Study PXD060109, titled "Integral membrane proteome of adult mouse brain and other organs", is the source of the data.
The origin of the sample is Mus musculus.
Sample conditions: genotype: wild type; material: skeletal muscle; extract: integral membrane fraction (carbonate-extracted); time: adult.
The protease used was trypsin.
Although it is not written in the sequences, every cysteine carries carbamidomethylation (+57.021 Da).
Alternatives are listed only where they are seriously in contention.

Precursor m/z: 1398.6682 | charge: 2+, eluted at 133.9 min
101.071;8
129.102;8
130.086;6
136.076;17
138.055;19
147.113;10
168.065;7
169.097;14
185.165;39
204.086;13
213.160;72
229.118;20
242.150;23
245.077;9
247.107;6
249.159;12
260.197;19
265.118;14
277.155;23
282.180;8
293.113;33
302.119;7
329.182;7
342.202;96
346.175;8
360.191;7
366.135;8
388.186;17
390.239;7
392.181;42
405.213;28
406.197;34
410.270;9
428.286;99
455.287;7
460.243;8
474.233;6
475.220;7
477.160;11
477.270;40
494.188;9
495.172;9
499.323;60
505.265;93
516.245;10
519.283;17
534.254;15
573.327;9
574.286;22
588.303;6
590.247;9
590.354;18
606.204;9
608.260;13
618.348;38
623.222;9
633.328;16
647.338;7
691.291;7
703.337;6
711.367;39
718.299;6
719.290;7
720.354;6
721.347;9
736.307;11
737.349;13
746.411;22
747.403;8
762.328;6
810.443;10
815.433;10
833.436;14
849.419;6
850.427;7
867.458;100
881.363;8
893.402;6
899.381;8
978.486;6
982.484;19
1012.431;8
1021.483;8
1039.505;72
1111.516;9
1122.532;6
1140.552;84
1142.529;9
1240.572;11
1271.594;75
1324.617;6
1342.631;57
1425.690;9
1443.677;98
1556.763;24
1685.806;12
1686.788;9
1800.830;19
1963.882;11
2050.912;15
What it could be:
  IVEYLQSYDEITAMTGDGVN[Ammonia-loss]DAPALK - 0.75
  something else - 0.25
Assigned peaks: 867.458 y9, 428.286 y4, 1443.677 y15, 342.202 b3, 505.265 b4, 1140.552 y12, 1271.594 y13, 1039.505 y11, 213.160 b2, 499.323 y5, 1342.631 y14, 392.181 internal VEY, 477.270 a4, 185.165 a2, 711.367 y7, 618.348 b5, 406.197 internal EYL, 293.113 internal EY, 405.213 internal YLQ, 1556.763 y16, 242.150 internal LQ, 277.155 internal YL, 746.411 b6, 229.118 internal VE, 260.197 y2, 982.484 y10, 1800.830 y18, 590.354 a5, 388.186 internal EYL-H2O, 136.076 immonium Y, 534.254 internal EYLQ, 2050.912 y20, 169.097 internal AP, 265.118 internal EY-CO, 833.436 b7, 1685.806 y17, 249.159 internal YL-CO, 1240.572 b10, 1963.882 y19, 810.443 y8, 147.113 y1, 815.433 b7-H2O, 494.188 internal QSYD, 245.077 internal DE, 495.172 internal SYDE, 282.180 internal PAL, 101.071 immonium Q, 129.102 y1-H2O, 329.182 internal LQS, 850.427 y9-NH3, 1324.617 y14-H2O, 130.086 y1-NH3, 978.486 b8-H2O, 1122.532 y12-H2O